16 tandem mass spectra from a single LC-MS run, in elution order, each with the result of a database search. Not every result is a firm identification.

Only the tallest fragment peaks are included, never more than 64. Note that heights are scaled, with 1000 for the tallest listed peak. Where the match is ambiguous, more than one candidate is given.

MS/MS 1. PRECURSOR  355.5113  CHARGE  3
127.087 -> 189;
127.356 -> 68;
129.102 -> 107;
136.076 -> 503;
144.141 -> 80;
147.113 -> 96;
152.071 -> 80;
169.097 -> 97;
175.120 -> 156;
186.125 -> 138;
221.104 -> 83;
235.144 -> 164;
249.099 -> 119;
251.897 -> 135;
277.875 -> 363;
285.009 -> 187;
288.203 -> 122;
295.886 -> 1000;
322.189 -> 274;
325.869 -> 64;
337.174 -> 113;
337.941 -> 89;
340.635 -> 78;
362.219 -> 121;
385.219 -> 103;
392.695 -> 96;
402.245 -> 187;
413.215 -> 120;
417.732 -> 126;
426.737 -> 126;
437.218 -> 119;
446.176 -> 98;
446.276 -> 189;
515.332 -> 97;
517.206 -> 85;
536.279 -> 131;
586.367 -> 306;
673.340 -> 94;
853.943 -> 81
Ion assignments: 175.120 (y1); 322.189 (y2); 437.218 (y3); 536.279 (y4); 673.340 (y5); 337.174 (y5++); 392.695 (y6-H2O++); 235.144 (a2); 136.076 (imm(Y))
Rank 1: VYEHVDFR (confidence 99%)
Explained intensity: 26%
Neutral mass: 1063.512 Da

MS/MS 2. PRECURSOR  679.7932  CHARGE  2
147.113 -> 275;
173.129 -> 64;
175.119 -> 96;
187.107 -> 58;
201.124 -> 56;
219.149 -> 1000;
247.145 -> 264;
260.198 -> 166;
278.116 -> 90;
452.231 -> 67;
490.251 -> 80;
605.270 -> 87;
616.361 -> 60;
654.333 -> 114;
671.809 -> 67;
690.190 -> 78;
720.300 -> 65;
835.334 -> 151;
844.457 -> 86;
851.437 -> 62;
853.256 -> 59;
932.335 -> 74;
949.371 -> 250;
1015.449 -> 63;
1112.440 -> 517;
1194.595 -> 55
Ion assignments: 147.113 (y1); 260.198 (y2); 490.251 (y4); 720.300 (y6); 835.334 (y7); 949.371 (y8); 1112.440 (y9); 247.145 (b2); 219.149 (a2); 278.116 (int YN)
Rank 1: FVYNDDDDDLK (confidence 99%)
Explained intensity: 71%
Neutral mass: 1357.572 Da

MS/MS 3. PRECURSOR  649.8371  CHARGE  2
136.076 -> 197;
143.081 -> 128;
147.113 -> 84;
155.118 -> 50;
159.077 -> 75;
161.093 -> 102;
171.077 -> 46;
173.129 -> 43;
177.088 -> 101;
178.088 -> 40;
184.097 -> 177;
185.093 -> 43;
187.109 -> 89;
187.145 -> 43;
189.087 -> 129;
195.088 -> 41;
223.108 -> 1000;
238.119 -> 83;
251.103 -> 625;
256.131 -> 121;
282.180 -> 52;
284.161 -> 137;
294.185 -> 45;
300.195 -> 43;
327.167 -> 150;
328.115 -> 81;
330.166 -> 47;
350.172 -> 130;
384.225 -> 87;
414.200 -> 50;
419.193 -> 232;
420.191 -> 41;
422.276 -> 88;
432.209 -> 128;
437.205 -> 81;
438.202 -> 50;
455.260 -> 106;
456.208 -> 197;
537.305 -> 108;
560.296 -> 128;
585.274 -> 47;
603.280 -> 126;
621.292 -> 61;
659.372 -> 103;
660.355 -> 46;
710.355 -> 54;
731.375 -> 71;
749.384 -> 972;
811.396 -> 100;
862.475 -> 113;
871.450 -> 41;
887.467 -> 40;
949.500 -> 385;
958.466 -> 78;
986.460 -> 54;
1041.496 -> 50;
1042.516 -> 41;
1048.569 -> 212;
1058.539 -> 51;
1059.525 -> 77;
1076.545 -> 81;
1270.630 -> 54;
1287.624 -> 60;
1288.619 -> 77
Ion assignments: 147.113 (y1); 294.185 (y2); 422.276 (y3); 537.305 (y4); 749.384 (y6); 862.475 (y7); 949.500 (y8); 1048.569 (y9); 251.103 (b2); 350.172 (b3); 437.205 (b4); 731.375 (y6-H2O); 419.193 (b4-H2O); 223.108 (a2); 187.109 (int VS); 282.180 (int VSI-H2O); 300.195 (int VSI); 328.115 (int PDD); 456.208 (int PDDK); 603.280 (int PDDKF); 136.076 (imm(Y))
Rank 1: SYVSIPDDKFK (confidence 99%)
Explained intensity: 60%
Neutral mass: 1297.660 Da

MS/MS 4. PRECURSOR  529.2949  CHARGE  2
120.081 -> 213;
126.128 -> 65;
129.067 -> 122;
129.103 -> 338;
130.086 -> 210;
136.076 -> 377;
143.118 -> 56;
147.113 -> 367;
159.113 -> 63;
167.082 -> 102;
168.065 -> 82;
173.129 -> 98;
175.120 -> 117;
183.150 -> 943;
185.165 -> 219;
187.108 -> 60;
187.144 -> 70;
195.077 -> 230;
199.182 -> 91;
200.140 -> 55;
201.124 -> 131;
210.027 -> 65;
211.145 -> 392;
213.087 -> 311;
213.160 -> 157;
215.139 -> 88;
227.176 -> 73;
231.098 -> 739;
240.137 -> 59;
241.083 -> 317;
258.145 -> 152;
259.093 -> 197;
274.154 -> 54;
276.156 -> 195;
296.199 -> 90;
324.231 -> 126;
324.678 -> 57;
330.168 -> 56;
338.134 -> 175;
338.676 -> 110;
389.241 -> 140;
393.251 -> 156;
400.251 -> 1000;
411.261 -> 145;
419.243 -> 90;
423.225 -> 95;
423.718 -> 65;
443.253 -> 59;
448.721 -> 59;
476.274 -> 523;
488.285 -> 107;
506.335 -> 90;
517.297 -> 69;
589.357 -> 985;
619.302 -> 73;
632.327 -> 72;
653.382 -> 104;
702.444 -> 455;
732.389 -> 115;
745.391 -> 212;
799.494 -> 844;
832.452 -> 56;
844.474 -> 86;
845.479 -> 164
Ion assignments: 147.113 (y1); 276.156 (y2); 389.241 (y3); 476.274 (y4); 589.357 (y5); 702.444 (y6); 799.494 (y7); 400.251 (y7++); 259.093 (b2); 129.103 (y1-H2O); 130.086 (y1-NH3); 258.145 (y2-H2O); 241.083 (b2-H2O); 338.134 (b3-H2O); 231.098 (a2); 173.129 (int LS-CO); 183.150 (int PI-CO); 199.182 (int IL-CO); 201.124 (int LS); 211.145 (int PI); 227.176 (int IL); 324.231 (int PIL); 330.168 (int SIE); 411.261 (int PILS); 443.253 (int LSIE)
Rank 1: EEPILSIEK (confidence 99%)
Explained intensity: 66%
Neutral mass: 1056.575 Da

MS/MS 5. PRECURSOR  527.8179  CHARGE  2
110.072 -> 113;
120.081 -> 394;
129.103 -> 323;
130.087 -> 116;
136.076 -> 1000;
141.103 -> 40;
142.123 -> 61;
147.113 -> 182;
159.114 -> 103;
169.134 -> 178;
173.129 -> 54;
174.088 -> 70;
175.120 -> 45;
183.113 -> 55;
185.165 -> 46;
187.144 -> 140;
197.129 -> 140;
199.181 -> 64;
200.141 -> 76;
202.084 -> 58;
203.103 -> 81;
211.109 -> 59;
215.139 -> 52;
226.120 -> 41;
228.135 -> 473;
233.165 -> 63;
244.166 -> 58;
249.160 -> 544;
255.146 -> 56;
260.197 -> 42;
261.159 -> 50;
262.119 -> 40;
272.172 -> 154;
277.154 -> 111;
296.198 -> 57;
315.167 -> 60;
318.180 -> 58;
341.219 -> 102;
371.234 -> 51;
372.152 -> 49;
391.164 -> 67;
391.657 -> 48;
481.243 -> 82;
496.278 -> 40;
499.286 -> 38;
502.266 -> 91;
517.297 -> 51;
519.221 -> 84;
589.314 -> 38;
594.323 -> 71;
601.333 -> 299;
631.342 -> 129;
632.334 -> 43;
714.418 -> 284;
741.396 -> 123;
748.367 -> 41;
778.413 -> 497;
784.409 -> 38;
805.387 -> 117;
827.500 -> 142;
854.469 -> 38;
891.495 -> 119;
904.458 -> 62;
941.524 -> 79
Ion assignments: 175.120 (y1); 272.172 (y2); 502.266 (y4); 601.333 (y5); 714.418 (y6); 827.500 (y7); 228.135 (b2); 341.219 (b3); 255.146 (y2-NH3); 211.109 (b2-NH3); 200.141 (a2)
Rank 1: INIIVTEPR (confidence 99%)
Explained intensity: 22%
Neutral mass: 1053.621 Da

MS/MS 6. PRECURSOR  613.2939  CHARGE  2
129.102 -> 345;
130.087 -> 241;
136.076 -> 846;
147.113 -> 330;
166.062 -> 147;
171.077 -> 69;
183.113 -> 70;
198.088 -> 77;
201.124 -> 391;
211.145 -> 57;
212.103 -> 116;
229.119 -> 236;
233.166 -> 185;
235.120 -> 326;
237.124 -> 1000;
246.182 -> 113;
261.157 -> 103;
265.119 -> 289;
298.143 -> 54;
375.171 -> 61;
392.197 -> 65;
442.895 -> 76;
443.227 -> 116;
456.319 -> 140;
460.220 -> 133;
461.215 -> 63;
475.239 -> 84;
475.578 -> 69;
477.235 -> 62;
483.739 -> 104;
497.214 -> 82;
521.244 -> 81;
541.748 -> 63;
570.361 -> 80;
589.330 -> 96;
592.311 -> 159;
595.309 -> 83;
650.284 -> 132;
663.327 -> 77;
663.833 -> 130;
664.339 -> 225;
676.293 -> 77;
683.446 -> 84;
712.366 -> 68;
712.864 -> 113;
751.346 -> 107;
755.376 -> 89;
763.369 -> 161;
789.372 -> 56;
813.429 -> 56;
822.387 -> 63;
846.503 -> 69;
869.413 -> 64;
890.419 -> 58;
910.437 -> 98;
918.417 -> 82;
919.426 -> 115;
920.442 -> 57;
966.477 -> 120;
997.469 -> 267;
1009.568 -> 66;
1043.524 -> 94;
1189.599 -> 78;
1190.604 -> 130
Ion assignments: 147.113 (y1); 261.157 (y2); 392.197 (y3); 521.244 (y4); 650.284 (y5); 763.369 (y6); 910.437 (y7); 997.469 (y8); 229.119 (b2); 129.102 (y1-H2O); 130.087 (y1-NH3); 375.171 (y3-NH3); 298.143 (b3-H2O); 201.124 (a2); 477.235 (int ESFL)
Rank 1: VESFLEEMNK (confidence 99%)
Explained intensity: 28%
Neutral mass: 1224.573 Da

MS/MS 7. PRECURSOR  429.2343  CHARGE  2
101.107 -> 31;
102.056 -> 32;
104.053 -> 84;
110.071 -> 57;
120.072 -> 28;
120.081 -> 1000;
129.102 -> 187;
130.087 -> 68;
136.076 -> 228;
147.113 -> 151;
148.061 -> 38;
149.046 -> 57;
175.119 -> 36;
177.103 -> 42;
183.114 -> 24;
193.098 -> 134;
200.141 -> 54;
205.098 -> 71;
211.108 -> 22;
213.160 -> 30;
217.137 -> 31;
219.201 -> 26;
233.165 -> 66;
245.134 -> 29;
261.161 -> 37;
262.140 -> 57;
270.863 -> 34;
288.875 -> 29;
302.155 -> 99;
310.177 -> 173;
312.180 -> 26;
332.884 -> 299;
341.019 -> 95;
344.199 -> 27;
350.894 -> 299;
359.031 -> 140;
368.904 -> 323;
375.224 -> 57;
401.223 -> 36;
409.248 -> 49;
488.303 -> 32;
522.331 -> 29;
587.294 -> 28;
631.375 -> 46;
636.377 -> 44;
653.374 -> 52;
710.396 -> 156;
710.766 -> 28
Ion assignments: 147.113 (y1); 310.177 (y2); 409.248 (y3); 522.331 (y4); 653.374 (y5); 710.396 (y6); 205.098 (b2); 129.102 (y1-H2O); 130.087 (y1-NH3); 177.103 (a2); 213.160 (int LV); 217.137 (int ML-CO); 245.134 (int ML); 302.155 (int GML); 344.199 (int MLV); 401.223 (int GMLV); 101.107 (imm(K)); 104.053 (imm(M)); 120.081 (imm(F)); 136.076 (imm(Y))
Rank 1: FGMLVYK (confidence 99%)
Explained intensity: 54%
Neutral mass: 856.454 Da

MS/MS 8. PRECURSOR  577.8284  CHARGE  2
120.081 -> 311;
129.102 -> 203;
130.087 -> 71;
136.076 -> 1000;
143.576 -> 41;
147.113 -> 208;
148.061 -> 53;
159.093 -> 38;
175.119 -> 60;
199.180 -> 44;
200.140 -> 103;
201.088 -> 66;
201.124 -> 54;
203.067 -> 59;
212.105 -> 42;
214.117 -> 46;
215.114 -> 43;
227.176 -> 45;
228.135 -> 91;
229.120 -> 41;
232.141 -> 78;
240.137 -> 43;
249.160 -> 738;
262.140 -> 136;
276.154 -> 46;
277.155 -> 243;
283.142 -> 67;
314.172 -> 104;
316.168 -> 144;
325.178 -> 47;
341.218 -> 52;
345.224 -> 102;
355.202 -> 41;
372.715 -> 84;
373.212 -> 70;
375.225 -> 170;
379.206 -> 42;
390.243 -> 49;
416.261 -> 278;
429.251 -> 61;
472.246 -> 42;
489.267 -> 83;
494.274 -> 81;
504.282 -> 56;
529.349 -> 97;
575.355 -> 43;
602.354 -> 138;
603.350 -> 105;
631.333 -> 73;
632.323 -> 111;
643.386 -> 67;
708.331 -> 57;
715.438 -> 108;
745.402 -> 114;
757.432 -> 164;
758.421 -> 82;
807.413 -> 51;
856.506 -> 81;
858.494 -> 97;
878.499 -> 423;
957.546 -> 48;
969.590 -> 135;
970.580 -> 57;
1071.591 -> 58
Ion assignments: 147.113 (y1); 276.154 (y2); 375.225 (y3); 489.267 (y4); 602.354 (y5); 715.438 (y6); 878.499 (y7); 277.155 (b2); 129.102 (y1-H2O); 130.087 (y1-NH3); 472.246 (y4-NH3); 249.160 (a2); 199.180 (int LL-CO); 200.140 (int LN-CO); 201.124 (int VE-CO); 214.117 (int NV); 227.176 (int LL); 228.135 (int LN); 229.120 (int VE); 341.218 (int LLN); 504.282 (int YLLN); 136.076 (imm(Y))
Rank 1: YIYLLNVEK (confidence 99%)
Explained intensity: 53%
Neutral mass: 1153.642 Da
Looks chimeric with: QGVVQHLLVNNLAIGR/3 at m/z 577.68, with 175.119 (y1); 232.141 (y2); 345.224 (y3); 416.261 (y4); 529.349 (y5); 643.386 (y6); 757.432 (y7); 856.506 (y8); 969.590 (y9)

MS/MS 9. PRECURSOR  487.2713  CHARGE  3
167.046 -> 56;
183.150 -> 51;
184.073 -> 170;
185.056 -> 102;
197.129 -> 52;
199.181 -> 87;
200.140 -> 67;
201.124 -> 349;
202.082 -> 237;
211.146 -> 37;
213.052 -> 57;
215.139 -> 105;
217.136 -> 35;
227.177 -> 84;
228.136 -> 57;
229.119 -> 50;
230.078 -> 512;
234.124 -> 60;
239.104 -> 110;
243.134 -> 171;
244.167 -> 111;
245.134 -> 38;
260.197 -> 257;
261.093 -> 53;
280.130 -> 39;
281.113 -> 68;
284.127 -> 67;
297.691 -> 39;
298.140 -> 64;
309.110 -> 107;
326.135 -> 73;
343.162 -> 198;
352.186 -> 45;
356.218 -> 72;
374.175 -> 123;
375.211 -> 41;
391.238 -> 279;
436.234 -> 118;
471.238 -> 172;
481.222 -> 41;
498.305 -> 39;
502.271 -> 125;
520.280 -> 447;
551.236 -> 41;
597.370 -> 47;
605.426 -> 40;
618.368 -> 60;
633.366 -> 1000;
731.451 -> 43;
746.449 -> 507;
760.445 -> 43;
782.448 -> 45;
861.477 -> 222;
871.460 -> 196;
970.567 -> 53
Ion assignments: 260.197 (y2); 498.305 (y4); 597.370 (y5); 760.445 (y6); 970.567 (y8); 229.119 (b2); 343.162 (b3); 326.135 (b3-NH3); 201.124 (a2)
Rank 1: DINFPLYVHTLK (confidence 99%)
Explained intensity: 15%
Neutral mass: 1458.792 Da
Looks chimeric with: NDLLEMLK/2 at m/z 488.26, with 230.078 (b2); 391.238 (y3); 520.280 (y4); 633.366 (y5); 746.449 (y6); 861.477 (y7)

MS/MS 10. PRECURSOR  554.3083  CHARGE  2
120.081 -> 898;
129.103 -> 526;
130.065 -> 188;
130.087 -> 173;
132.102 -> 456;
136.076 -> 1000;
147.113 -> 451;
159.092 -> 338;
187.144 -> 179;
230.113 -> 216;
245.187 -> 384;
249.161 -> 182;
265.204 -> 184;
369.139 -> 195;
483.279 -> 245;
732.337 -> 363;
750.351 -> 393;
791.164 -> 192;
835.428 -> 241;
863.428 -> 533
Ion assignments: 132.102 (y1); 245.187 (y2); 750.351 (b7); 863.428 (b8); 732.337 (b7-H2O); 835.428 (a8); 120.081 (imm(F))
Rank 1: KASNDFSLLL (confidence 90%)
Explained intensity: 45%
Neutral mass: 1106.602 Da

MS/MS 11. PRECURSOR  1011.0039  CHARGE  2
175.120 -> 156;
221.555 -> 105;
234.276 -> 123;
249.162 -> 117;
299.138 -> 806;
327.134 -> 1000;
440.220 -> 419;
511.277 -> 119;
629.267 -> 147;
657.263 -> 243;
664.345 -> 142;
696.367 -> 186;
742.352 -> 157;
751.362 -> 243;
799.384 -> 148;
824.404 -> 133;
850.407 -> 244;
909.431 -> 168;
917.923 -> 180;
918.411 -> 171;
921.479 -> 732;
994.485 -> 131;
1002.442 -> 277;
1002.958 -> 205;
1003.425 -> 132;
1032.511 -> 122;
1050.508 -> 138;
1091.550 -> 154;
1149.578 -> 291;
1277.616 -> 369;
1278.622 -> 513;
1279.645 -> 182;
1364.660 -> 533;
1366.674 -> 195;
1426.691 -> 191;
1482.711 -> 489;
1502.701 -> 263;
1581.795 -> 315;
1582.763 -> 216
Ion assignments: 696.367 (y6); 824.404 (y7); 921.479 (y8); 1050.508 (y9); 1149.578 (y10); 1278.622 (y11); 1482.711 (y13); 1581.795 (y14); 327.134 (b2); 440.220 (b3); 1032.511 (y9-H2O); 299.138 (a2)
Rank 1: YYIVGFEVEPQSVDFTK (confidence 99%)
Explained intensity: 49%
Neutral mass: 2019.993 Da

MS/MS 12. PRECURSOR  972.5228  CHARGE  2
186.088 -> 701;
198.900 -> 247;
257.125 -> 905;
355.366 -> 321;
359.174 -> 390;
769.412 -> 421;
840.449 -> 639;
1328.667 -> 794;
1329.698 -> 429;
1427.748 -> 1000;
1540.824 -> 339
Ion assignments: 769.412 (y7); 840.449 (y8); 1427.748 (y13); 186.088 (b2); 257.125 (b3)
Rank 1: GQAFIVFNNIASSTLAYK (confidence 90%)
Explained intensity: 59%
Neutral mass: 1943.031 Da

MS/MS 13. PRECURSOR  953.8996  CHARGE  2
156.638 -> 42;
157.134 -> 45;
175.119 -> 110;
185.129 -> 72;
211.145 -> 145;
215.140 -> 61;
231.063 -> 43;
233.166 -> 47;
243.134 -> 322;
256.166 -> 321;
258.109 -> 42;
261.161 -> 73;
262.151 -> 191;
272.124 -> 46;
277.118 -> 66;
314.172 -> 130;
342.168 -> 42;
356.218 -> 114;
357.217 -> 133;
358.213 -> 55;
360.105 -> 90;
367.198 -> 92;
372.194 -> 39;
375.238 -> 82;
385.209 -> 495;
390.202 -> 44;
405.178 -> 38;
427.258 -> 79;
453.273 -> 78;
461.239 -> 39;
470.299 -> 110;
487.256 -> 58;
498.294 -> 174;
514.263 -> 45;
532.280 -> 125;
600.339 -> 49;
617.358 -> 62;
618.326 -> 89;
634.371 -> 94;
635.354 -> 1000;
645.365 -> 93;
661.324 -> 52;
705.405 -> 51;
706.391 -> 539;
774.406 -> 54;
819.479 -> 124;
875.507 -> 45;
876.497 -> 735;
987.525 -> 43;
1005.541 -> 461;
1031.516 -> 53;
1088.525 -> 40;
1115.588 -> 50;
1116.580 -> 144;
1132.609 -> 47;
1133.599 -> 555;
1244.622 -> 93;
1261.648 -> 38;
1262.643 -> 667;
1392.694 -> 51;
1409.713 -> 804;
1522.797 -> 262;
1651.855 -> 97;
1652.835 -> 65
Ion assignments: 231.063 (b2); 360.105 (b3)
Rank 1: DDEMALDDFNFFDANK (confidence 60%)
Neutral mass: 1905.785 Da
Looks chimeric with: AALELFEQEGLAPYLSR/2 at m/z 954.00, with 175.119 (y1); 256.166 (b3); 262.151 (y2); 375.238 (y3); 385.209 (b4); 498.294 (b5); 635.354 (y5); 645.365 (b6); 706.391 (y6); 774.406 (b7); 876.497 (y8); 1005.541 (y9); 1088.525 (b10); 1133.599 (y10); 1262.643 (y11); 1409.713 (y12); 1522.797 (y13)

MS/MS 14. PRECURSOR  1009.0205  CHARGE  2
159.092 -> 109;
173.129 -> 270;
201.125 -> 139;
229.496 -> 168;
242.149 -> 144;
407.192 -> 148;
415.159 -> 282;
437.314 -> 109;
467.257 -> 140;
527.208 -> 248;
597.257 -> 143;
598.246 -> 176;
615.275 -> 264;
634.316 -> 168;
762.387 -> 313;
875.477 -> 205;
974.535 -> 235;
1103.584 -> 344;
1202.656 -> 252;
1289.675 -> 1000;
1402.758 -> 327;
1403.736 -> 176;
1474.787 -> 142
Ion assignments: 407.192 (y3); 634.316 (y5); 762.387 (y6); 875.477 (y7); 974.535 (y8); 1103.584 (y9); 1202.656 (y10); 1289.675 (y11); 1402.758 (y12); 201.125 (b2); 615.275 (b6); 527.208 (b5-NH3); 597.257 (b6-H2O); 598.246 (b6-NH3); 173.129 (a2); 242.149 (int IQ); 415.159 (int NDNA)
Rank 1: SINDNAISVEVIQNIMEK (confidence 99%)
Explained intensity: 85%
Neutral mass: 2016.026 Da

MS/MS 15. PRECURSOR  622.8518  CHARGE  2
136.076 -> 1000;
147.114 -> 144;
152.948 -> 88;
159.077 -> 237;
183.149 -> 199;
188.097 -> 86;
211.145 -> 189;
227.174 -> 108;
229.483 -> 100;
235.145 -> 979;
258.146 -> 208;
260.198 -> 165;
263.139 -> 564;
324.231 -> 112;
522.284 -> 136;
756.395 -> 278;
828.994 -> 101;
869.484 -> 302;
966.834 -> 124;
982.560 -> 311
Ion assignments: 147.114 (y1); 260.198 (y2); 522.284 (y4); 756.395 (y6); 869.484 (y7); 982.560 (y8); 263.139 (b2); 235.145 (a2); 227.174 (int IL); 136.076 (imm(Y))
Rank 1: YVILSFFDLK (confidence 99%)
Explained intensity: 73%
Neutral mass: 1243.689 Da

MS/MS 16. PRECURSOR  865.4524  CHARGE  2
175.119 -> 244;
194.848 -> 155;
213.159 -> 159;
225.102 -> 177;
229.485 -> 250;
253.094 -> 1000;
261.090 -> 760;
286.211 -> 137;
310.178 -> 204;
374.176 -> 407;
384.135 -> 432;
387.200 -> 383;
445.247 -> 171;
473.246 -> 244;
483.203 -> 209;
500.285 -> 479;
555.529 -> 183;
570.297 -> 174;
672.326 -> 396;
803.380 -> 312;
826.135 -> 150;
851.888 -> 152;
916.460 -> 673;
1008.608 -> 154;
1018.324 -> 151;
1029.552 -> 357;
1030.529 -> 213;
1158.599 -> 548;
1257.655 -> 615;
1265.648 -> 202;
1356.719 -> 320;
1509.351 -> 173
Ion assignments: 175.119 (y1); 387.200 (y3); 500.285 (y4); 672.326 (y6); 803.380 (y7); 916.460 (y8); 1029.552 (y9); 1158.599 (y10); 1257.655 (y11); 1356.719 (y12); 261.090 (b2); 374.176 (b3); 473.246 (b4); 445.247 (a4); 213.159 (int IV)
Rank 1: MEIVVELLMGDIPDR (confidence 99%)
Explained intensity: 60%
Neutral mass: 1728.890 Da

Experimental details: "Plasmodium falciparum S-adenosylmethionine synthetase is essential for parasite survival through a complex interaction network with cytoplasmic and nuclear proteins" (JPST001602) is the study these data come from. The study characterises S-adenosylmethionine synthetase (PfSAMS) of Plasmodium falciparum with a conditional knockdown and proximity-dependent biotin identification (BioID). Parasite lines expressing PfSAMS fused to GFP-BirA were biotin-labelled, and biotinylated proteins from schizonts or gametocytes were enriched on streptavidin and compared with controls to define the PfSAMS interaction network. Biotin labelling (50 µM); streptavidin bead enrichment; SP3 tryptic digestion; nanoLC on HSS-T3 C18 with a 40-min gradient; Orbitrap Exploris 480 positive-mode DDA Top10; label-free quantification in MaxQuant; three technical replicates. The protease here was trypsin. Fragmentation | HCD.